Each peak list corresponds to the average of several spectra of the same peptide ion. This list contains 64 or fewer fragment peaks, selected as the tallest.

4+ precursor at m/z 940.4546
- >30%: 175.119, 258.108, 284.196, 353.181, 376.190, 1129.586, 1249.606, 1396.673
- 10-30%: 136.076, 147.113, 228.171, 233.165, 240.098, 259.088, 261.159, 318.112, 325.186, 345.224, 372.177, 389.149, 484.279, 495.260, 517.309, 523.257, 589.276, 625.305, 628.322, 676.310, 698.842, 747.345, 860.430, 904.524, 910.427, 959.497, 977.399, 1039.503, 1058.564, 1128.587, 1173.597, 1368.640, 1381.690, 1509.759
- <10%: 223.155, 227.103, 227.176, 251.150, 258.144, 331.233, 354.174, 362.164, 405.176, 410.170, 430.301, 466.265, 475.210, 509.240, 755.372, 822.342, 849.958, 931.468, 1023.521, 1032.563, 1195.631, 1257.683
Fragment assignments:
imm(Y): 136.076
y1: 147.113
int. ADA: 258.108
int. GLS: 258.144
int. VLA: 284.196
y3: 331.233
y4: 430.301
int. HDQK: 509.240
y9: 1032.563
y10: 1195.631
y12: 1381.690
Interpretation: ELVSHEGLSRN[Deamidated]EHDQKM[Oxidation]ADAIDAYQPDYVVLAK
Certainty: weak, 60%
Alternative assignments: nothing close

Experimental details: Taxon: Escherichia coli. Spectra were acquired by HCD fragmentation.